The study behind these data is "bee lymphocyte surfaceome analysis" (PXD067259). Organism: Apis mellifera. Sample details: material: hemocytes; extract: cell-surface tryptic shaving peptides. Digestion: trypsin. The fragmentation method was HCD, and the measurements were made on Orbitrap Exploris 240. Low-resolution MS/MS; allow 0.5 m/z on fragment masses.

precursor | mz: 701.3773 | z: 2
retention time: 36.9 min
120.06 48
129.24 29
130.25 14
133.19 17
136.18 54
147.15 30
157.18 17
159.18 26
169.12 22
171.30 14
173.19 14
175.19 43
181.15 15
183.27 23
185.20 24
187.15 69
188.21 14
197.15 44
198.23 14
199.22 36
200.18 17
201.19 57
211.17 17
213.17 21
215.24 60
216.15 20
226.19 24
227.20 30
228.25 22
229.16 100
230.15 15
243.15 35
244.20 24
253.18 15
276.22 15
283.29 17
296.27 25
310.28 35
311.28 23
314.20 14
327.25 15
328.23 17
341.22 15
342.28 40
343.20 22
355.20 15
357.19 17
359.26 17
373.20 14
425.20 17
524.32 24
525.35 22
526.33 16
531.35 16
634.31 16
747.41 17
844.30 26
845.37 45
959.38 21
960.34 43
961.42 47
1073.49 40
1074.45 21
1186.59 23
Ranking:
1) VEIVTLIQDDEK (high)
Mods: none; Theoretical neutral mass: 1400.7399 Da; Bond coverage: 7 of 11; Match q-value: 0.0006; From protein: Serine/threonine-protein phosphatase 4 regulatory subunit 3 isoform X1 (410056, A0A7M7GVE2); Protein's organism: Apis mellifera
Explained peaks:
229.16 → b(2)
201.19 → a(2)
961.42 → y(8)
342.28 → b(3)
147.15 → y(1)
129.24 → y(1)-H2O
524.32 → b(5)-H2O
747.41 → y(6)
211.17 → b(2)-H2O
634.31 → y(5)
276.22 → y(2)
314.20 → a(3)
373.20 → y(3)-H2O